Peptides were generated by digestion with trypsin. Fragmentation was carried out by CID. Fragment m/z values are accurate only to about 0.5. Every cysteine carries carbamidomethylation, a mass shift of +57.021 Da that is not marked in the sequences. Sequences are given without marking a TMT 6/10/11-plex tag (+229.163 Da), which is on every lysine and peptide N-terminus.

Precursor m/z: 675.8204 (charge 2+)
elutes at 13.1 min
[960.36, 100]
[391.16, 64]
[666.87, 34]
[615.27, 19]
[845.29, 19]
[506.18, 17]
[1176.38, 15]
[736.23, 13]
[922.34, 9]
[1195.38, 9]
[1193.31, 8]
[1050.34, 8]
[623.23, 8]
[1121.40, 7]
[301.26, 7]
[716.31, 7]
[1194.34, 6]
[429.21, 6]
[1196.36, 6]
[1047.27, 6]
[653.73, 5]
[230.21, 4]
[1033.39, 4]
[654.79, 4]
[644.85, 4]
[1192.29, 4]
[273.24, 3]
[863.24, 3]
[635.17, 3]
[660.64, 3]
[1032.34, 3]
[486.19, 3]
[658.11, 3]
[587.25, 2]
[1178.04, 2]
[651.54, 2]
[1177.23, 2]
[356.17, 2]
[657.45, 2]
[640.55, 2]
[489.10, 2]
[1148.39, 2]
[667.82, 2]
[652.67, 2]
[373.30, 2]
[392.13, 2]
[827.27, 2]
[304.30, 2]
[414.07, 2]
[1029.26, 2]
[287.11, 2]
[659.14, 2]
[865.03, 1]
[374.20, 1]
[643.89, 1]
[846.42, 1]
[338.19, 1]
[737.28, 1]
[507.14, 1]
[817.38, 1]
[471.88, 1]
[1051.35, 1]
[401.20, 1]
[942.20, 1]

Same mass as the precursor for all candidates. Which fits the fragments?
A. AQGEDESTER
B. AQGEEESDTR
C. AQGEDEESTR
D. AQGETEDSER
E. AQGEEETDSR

D
Matched b and y ions: 11 for A, 12 for B, 9 for C, 17 for D and 10 for E.

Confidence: 99%
Explained peaks: 273.24: a1, 301.26: b1, 391.16: y3, 392.13: y3 iso1, 429.21: b2, 486.19: b3, 489.10: y4-NH3, 506.18: y4, 507.14: y4 iso1, 587.25: a4, 615.27: b4, 635.17: y5, 666.87: p-H2O^2, 716.31: b5, 736.23: y6, 737.28: y6 iso1, 845.29: b6, 846.42: b6 iso1, 922.34: y8, 960.36: b7, 1032.34: y9-H2O, 1033.39: y9-NH3, 1047.27: b8, 1050.34: y9, 1051.35: y9 iso1, 1176.38: b9, 1177.23: b9 iso1